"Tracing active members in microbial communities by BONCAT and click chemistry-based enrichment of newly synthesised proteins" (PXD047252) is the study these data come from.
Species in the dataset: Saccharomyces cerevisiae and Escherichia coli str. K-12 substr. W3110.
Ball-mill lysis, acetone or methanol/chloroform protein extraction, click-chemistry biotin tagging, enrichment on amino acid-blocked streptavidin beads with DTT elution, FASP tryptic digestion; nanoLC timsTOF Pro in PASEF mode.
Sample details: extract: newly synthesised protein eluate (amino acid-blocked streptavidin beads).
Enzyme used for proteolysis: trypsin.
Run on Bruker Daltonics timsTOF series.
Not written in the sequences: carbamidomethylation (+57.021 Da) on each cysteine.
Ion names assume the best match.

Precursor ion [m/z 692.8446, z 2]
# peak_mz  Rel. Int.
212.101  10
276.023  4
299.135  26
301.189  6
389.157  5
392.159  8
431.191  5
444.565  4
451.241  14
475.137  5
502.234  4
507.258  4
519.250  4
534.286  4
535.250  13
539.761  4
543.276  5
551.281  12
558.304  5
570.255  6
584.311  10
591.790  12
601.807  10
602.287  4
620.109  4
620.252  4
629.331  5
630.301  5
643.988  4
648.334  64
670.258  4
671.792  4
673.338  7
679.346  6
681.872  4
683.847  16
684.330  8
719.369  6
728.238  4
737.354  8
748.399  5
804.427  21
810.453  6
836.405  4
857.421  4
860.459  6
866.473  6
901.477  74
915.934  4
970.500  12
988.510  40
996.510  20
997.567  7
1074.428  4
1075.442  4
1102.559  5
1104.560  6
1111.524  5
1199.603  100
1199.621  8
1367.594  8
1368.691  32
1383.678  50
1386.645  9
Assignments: 551.281: y_5; 648.334: y_6 +P; 804.427: y_8 +GV; 901.477: y_9 +P; 451.241: y_9(2+); 988.510: y_10 +S; 1102.559: y_11 +N; 1199.603: y_12 +P; 737.354: b_8; 970.500: y_10-H2O; 591.790: y_12-NH3(2+); 683.847: parent-H2O(2+); 684.330: parent-NH3(2+); 212.101: int PN; 299.135: int PNS; 431.191: int PADF
Best candidate: GQPNSPGVPADFAK (high, 99%)
PTMs: none | Elemental formula: C61H93N17O20 | Explained intensity: 55% | Bonds covered: 7 of 13 | Protein: Glutamate-1-semialdehyde 2,1-aminomutase (hemL, Q8X4V5) | Protein positions: 161-174 | Species: Escherichia coli | Neutral mass: 1383.675 Da | Termini: one end was not made by the enzyme